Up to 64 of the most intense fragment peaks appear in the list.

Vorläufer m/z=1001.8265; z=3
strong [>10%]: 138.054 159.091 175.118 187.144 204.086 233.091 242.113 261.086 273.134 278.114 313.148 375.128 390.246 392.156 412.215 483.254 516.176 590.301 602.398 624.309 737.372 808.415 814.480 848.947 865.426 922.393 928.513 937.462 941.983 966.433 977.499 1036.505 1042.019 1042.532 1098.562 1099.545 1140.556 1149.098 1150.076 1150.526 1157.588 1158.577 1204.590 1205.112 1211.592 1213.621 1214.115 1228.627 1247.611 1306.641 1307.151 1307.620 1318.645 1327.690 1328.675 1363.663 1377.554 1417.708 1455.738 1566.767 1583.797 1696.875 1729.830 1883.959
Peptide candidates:
- YNNWETIEAWIQQVANDNPDLVSKR - 99%
Chemical formula: C133H199N37O43
Precursor error: +1.8 ppm
Intensity explained: 55%
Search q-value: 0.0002
Source protein: Carboxypeptidase B (Cpb1, B2RS76)
Residues: 117-141
Order taken from the database: Y1-N2, N16-D17, P19-D20, L21-V22, S23-K24
Annotation: immonium W (159.091) | y1 (175.118) | b2-NH3 (261.086) | b2 (278.114) | b3-NH3 (375.128) | y3 (390.246) | b3 (392.156) | y5 (602.398) | y7 (814.480) | y15(2+) (848.947) | y8 (928.513) | y16(2+) (941.983) | y17(2+) (977.499) | y18(2+) (1042.019) | y19(2+) (1098.562) | y10-NH3 (1140.556) | y20(2+) (1149.098) | y10 (1157.588) | y21-H2O(2+) (1204.590) | y21-NH3(2+) (1205.112) | y11-NH3 (1211.592) | y21(2+) (1213.621) | y21(2+) M+1 (1214.115) | y11 (1228.627) | y22(2+) (1306.641) | y22(2+) M+1 (1307.151) | y12 (1327.690) | y23(2+) (1363.663) | y13 (1455.738) | y14-NH3 (1566.767) | y14 (1583.797) | y15 (1696.875)

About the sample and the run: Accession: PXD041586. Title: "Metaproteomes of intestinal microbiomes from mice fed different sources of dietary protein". The sample: strain: C57BL/6J; material: feces; treatment: 20% casein protein diet. Proteins were digested with trypsin. MS2 spectra: HCD, acquired on Q Exactive HF.